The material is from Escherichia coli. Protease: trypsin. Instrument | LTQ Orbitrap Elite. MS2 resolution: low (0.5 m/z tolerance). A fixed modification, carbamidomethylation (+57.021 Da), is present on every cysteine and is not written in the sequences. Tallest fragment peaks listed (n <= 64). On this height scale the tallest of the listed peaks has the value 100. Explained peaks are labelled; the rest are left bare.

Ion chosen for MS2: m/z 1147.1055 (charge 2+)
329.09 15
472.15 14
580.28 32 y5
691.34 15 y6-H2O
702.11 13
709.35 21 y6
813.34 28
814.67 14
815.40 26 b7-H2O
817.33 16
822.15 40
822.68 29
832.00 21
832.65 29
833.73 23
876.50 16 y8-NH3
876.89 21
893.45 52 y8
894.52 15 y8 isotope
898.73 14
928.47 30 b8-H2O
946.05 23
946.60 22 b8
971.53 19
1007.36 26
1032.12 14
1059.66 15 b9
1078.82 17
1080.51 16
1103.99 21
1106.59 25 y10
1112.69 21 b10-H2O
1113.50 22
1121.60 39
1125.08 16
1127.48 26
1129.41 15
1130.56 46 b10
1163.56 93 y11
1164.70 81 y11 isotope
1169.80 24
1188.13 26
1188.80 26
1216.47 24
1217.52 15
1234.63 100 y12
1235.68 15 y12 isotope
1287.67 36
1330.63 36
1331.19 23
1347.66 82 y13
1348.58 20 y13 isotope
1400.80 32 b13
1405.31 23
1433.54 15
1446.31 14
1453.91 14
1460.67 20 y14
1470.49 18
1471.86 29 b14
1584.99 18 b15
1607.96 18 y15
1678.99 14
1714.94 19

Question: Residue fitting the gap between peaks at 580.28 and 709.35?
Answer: For a gap of 129.07, the match is glutamate (E), with residue mass 129.04.

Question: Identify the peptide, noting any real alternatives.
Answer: ISWADLFILAGNVALENSGFR - 0.99